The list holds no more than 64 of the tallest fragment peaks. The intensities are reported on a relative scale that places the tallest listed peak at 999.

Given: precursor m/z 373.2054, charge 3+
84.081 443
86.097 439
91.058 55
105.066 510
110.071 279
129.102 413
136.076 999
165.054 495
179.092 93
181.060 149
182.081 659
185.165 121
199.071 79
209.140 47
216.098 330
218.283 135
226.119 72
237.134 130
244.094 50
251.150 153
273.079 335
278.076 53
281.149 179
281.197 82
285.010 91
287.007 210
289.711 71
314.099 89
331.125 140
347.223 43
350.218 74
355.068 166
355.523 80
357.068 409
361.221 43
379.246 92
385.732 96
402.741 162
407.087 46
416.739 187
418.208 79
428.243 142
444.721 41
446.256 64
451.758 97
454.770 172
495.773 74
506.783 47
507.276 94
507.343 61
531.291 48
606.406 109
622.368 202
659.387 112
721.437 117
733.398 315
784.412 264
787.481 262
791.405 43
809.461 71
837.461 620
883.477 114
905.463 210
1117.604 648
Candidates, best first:
- SQDKKIHVY, probability 0.99
PTMs: none
Molecular formula: C50H80N14O15
Calculated mass: 1116.5928 Da
Backbone bonds with an ion: 7 of 8
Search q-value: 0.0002
Source protein: 14 kDa phosphohistidine phosphatase (PHPT1, Q9NRX4)
Protein positions: 83-91
Precursor neutral mass: 1116.594 Da
Residues the ladder does not order: S1-Q2
Identified fragments:
182.081  y(1)
281.149  y(2)
418.208  y(3)
531.291  y(4)
659.387  y(5)
787.481  y(6)
451.758  y(7)++
216.098  b(2)
331.125  b(3)
837.461  b(7)
385.732  y(6)-NH3++
506.783  y(8)-H2O++
507.276  y(8)-NH3++
199.071  b(2)-NH3
314.099  b(3)-NH3
809.461  a(7)
1117.604  precursor
350.218  int. IHV
379.246  int. KIH
507.343  int. KKIH
84.081  immonium K-NH3
86.097  immonium L/I
110.071  immonium H
136.076  immonium Y

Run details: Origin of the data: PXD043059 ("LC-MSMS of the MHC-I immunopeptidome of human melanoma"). Source organism: Homo sapiens. Recorded for this sample: extract: MHC class I immunoprecipitated peptides. No protease was added before measurement. Source instrument: orbitrap.